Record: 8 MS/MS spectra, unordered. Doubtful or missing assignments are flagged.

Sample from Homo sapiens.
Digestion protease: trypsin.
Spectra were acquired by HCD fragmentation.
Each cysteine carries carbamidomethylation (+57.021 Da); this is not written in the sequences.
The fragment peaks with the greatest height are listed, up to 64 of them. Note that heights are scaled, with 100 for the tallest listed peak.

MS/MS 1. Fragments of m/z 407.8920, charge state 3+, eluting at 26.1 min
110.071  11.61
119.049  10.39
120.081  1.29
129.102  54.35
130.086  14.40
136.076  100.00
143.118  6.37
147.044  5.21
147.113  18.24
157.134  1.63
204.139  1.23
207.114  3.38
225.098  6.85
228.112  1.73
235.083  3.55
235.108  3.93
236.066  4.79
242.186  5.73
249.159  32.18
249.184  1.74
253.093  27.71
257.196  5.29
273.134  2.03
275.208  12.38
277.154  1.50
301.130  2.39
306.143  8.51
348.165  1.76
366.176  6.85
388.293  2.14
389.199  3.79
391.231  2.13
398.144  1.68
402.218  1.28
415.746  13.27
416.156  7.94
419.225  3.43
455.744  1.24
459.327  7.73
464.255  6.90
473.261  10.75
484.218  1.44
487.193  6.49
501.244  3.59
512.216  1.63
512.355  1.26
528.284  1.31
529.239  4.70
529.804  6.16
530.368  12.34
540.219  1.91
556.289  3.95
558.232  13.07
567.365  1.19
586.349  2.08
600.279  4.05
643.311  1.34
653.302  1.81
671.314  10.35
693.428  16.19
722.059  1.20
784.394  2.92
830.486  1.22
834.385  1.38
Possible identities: {"YIDHYAAIKK": "99%"}
Modifications: none
Molecular formula: C58H88N14O15
Bond coverage: 9 of 9
Species: Homo sapiens
Observed mass: 1220.654 Da
Order not fixed by the main ion series: none
Fragment annotation:
* 110.071 = Imm-H
* 129.102 = y1-H2O
* 130.086 = y1-NH3
* 136.076 = Imm-Y
* 147.113 = y1
* 207.114 = int(YA-CO)
* 225.098 = int(DH-CO)
* 235.108 = int(YA)
* 242.186 = int(IK)
* 249.159 = a2
* 253.093 = int(DH)
* 257.196 = y2-H2O
* 273.134 = int(HY-CO)
* 275.208 = y2
* 277.154 = b2
* 301.130 = int(HY)
* 306.143 = int(YAA)
* 366.176 = int(IDH)
* 388.293 = y3
* 402.218 = precursor-NH3 3+
* 415.746 = y7 2+
* 416.156 = int(DHY)
* 419.225 = int(YAAI)
* 459.327 = y4
* 464.255 = y8-H2O 2+
* 473.261 = y8 2+
* 487.193 = int(DHYA)
* 501.244 = a4
* 529.239 = b4
* 529.804 = y9 2+
* 530.368 = y5
* 693.428 = y6
* 830.486 = y7
* 834.385 = b7

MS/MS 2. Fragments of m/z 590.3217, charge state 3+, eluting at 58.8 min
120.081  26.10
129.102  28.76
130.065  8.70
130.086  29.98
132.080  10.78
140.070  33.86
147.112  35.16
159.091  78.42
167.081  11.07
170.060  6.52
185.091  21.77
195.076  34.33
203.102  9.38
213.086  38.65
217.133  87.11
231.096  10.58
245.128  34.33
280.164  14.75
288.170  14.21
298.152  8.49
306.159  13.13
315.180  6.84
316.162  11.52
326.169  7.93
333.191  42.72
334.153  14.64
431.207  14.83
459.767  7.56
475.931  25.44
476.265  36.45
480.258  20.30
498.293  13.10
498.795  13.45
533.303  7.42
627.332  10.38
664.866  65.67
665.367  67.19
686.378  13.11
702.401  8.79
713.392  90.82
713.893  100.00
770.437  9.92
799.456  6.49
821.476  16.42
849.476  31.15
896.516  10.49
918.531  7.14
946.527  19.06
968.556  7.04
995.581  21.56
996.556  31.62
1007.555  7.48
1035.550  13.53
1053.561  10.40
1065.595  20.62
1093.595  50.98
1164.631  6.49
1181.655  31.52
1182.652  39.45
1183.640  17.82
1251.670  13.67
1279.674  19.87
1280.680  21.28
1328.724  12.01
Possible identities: {"ETLPFWVRLFFWK": "99%"}
Modifications: none
Molecular formula: C92H125N19O17
Bond coverage: 10 of 12
Species: Homo sapiens
Observed mass: 1767.943 Da
Order not fixed by the main ion series: E1-T2, R8-L9
Fragment annotation:
* 120.081 = Imm-F
* 129.102 = y1-H2O
* 130.086 = y1-NH3
* 147.112 = y1
* 159.091 = Imm-W
* 203.102 = a2
* 213.086 = b2-H2O
* 231.096 = b2
* 315.180 = y2-H2O
* 316.162 = y2-NH3
* 326.169 = b3-H2O
* 333.191 = y2
* 431.207 = int(PFW)
* 475.931 = y10 3+
* 476.265 = y10 3+ isotope
* 480.258 = y3
* 498.293 = y7 2+
* 498.795 = y7 2+ isotope
* 627.332 = y4
* 664.866 = y9 2+
* 665.367 = y9 2+ isotope
* 686.378 = int(PFWVR)
* 713.392 = y10 2+
* 713.893 = y10 2+ isotope
* 799.456 = int(PFWVRL)
* 896.516 = y6
* 995.581 = y7
* 1164.631 = y8-NH3
* 1181.655 = y8
* 1182.652 = y8 isotope
* 1328.724 = y9

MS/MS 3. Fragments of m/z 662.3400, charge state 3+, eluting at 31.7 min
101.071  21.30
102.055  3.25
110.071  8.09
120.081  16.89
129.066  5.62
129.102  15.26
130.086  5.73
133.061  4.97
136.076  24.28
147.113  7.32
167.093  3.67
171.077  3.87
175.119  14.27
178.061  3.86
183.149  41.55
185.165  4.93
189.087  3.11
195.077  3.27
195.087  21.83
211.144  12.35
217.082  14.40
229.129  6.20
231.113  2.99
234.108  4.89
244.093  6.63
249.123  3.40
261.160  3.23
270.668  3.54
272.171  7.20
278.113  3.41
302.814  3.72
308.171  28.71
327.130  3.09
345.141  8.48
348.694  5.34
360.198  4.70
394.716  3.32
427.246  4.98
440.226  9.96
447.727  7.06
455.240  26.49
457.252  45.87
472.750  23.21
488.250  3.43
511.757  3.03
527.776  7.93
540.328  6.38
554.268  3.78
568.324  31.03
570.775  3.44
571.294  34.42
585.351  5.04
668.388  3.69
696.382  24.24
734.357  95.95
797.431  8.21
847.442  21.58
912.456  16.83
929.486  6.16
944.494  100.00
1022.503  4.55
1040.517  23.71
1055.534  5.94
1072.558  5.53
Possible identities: {"GHLFLQTDQPIYNPGQR at M+1": "90%"}
Modifications: none
Molecular formula: C89H134N26O26
Bond coverage: 14 of 16
Observed mass: 1983.998 Da (M+1 peak)
Order not fixed by the main ion series: G1-H2, G15-Q16
Fragment annotation:
* 101.071 = Imm-Q
* 110.071 = Imm-H
* 120.081 = Imm-F
* 136.076 = Imm-Y
* 167.093 = a2
* 175.119 = y1
* 183.149 = int(PI-CO)
* 189.087 = int(TD-CO)
* 195.087 = b2
* 211.144 = int(PI)
* 217.082 = int(TD)
* 229.129 = y4 2+
* 244.093 = int(DQ)
* 261.160 = int(LF)
* 278.113 = int(YN)
* 308.171 = b3
* 327.130 = int(QTD-H2O)
* 345.141 = int(QTD)
* 348.694 = b6 2+
* 360.198 = y3
* 427.246 = a4
* 440.226 = y4-NH3
* 447.727 = b8-H2O 2+
* 455.240 = b4
* 457.252 = y4
* 472.750 = y8 2+
* 488.250 = int(PIYN)
* 511.757 = b9-H2O 2+
* 540.328 = a5
* 554.268 = y5-NH3
* 568.324 = b5
* 571.294 = y5
* 668.388 = a6
* 696.382 = b6
* 734.357 = y6
* 797.431 = b7
* 847.442 = y7
* 912.456 = b8
* 944.494 = y8
* 1022.503 = b9-H2O
* 1040.517 = b9
* 1055.534 = y9-NH3
* 1072.558 = y9

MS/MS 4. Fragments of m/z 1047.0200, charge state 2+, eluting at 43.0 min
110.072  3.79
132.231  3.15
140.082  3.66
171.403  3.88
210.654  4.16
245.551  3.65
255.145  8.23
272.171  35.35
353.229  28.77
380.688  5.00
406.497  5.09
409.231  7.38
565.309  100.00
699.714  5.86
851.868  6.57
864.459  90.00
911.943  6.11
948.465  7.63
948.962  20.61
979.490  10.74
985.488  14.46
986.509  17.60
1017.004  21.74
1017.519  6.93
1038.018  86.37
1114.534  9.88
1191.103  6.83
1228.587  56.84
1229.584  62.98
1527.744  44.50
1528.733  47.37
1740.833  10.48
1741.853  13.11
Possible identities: {"VPRPDALDNESWGFVHPR at M+1": "80%", "VPRPDALDN[+0.9840]ESWGFVHPR": "10%"}
The extra dalton could be deamidation or an isotope peak.
Species: Homo sapiens
Observed mass: 2092.025 Da (M+1 peak)
Fragment annotation for the leading candidate:
* 110.072 = Imm-H
* 255.145 = y2-NH3
* 272.171 = y2
* 353.229 = b3
* 409.231 = y3
* 565.309 = b5
* 864.459 = b8
* 948.465 = y16 2+
* 948.962 = y16 2+ isotope
* 985.488 = y8
* 1038.018 = precursor-NH3 2+
* 1114.534 = y9
* 1228.587 = y10
* 1229.584 = y10 isotope
* 1527.744 = y13

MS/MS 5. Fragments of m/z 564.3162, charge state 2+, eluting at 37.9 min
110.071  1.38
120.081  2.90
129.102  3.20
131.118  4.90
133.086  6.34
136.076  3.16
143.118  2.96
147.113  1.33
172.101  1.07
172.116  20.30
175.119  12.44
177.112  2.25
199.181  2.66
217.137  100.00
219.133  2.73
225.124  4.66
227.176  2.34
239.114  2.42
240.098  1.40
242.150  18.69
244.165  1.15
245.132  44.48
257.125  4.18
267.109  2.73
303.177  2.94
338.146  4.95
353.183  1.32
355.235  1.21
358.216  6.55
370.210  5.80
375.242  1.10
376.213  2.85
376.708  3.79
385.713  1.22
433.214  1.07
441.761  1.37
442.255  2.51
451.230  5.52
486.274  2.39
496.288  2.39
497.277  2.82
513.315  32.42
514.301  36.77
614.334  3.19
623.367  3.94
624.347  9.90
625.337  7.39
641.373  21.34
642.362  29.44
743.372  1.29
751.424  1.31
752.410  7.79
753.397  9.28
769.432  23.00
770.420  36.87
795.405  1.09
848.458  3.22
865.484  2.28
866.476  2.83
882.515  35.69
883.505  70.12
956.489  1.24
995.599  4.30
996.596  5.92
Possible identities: {"MILQQPLQ[+0.9840]R": "95%"}
Modifications: deamidation on Q8
Molecular formula: C49H86N14O14S
Bond coverage: 6 of 8
Species: Homo sapiens
Observed mass: 1126.618 Da
Order not fixed by the main ion series: P6-Q8
Fragment annotation:
* 175.119 = y1
* 199.181 = int(IL-CO)
* 217.137 = a2
* 227.176 = int(IL)
* 242.150 = int(LQ)
* 245.132 = b2
* 257.125 = int(QQ)
* 355.235 = int(ILQ)
* 358.216 = b3
* 370.210 = int(LQQ)
* 385.713 = y6 2+
* 442.255 = y7 2+
* 486.274 = b4
* 496.288 = y4-H2O
* 497.277 = y4-NH3
* 514.301 = y4
* 614.334 = b5
* 625.337 = y5-NH3
* 642.362 = y5
* 753.397 = y6-NH3
* 770.420 = y6
* 866.476 = y7-NH3
* 883.505 = y7
* 996.596 = y8

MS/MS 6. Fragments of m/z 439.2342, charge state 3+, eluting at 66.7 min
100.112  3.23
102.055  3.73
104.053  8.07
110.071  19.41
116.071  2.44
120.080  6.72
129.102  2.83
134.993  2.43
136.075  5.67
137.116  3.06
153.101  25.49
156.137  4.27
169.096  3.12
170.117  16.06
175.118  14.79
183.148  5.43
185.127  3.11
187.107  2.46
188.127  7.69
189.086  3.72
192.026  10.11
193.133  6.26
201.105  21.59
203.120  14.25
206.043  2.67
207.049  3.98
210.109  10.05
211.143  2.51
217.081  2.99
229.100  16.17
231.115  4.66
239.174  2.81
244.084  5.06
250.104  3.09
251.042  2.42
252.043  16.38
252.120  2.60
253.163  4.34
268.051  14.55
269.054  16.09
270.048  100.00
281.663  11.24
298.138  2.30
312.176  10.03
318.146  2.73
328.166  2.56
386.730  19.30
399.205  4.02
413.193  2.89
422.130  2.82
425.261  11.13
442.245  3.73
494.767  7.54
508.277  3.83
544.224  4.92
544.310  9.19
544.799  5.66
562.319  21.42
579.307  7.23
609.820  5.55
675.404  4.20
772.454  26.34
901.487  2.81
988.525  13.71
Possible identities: {"PMVSEPIHIHR": "99%"}
Modifications: none
Molecular formula: C58H94N18O15S
Bond coverage: 9 of 10
Species: Homo sapiens
Observed mass: 1314.681 Da
Order not fixed by the main ion series: S4-E5
Fragment annotation:
* 102.055 = Imm-E
* 104.053 = Imm-M
* 110.071 = Imm-H
* 175.118 = y1
* 201.105 = a2
* 229.100 = b2
* 281.663 = y4 2+
* 312.176 = y2
* 318.146 = int(MVS)
* 328.166 = b3
* 386.730 = y6 2+
* 425.261 = y3
* 442.245 = y7-H2O 2+
* 494.767 = y8 2+
* 544.310 = y4-H2O
* 562.319 = y4
* 609.820 = y10 2+
* 675.404 = y5
* 772.454 = y6
* 988.525 = y8

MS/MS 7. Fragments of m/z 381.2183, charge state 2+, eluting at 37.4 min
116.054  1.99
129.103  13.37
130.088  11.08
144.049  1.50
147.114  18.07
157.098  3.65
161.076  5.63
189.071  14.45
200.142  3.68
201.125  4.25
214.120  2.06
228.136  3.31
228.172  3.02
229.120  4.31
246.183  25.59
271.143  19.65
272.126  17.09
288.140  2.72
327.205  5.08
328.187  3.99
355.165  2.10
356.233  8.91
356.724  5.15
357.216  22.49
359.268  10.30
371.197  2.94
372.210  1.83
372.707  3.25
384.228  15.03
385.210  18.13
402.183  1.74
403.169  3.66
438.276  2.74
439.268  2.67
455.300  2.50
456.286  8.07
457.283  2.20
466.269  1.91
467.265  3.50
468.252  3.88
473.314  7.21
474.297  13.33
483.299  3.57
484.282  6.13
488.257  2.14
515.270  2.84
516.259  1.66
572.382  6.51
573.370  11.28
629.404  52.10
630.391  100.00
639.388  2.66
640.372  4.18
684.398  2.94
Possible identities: {"MGVN[+0.9840]IVK": "99%"}
Modifications: deamidation on N4
Molecular formula: C33H60N8O10S
Bond coverage: 6 of 6
Species: Homo sapiens
Observed mass: 760.422 Da
Order not fixed by the main ion series: none
Fragment annotation:
* 129.103 = y1-H2O
* 130.088 = y1-NH3
* 147.114 = y1
* 157.098 = int(GV)
* 161.076 = a2
* 189.071 = b2
* 201.125 = int(N[+0.9840]I-CO)
* 228.172 = y2-H2O
* 229.120 = int(N[+0.9840]I)
* 246.183 = y2
* 272.126 = int(GVN[+0.9840])
* 288.140 = b3
* 328.187 = int(VN[+0.9840]I)
* 359.268 = y3
* 372.210 = precursor-H2O 2+
* 372.707 = precursor-NH3 2+
* 385.210 = int(GVN[+0.9840]I)
* 403.169 = b4
* 456.286 = y4-H2O
* 474.297 = y4
* 573.370 = y5
* 630.391 = y6

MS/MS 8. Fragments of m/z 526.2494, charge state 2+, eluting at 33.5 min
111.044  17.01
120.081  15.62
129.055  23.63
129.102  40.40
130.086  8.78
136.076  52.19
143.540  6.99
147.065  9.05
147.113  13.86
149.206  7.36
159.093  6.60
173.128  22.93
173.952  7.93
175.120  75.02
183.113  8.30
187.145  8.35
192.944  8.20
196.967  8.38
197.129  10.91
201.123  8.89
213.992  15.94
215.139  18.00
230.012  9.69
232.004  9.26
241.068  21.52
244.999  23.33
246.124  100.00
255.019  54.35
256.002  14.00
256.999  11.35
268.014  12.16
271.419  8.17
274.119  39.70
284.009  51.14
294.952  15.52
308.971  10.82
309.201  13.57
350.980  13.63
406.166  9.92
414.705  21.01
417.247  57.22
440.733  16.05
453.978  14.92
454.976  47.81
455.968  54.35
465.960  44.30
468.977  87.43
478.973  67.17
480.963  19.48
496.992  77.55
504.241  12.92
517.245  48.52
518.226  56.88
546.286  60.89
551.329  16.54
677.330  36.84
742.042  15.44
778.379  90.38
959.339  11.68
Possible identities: {"[+43.0058]-MVTMEELR": "99%"}
Modifications: carbamylation on the N-terminus
Molecular formula: C42H74N12O15S2
Bond coverage: 5 of 7
Species: Homo sapiens
Observed mass: 1050.484 Da
Order not fixed by the main ion series: M1-V2, E6-L7
Fragment annotation:
* 175.120 = y1
* 246.124 = a2
* 274.119 = b2
* 417.247 = y3
* 517.245 = precursor-H2O 2+
* 546.286 = y4
* 677.330 = y5
* 778.379 = y6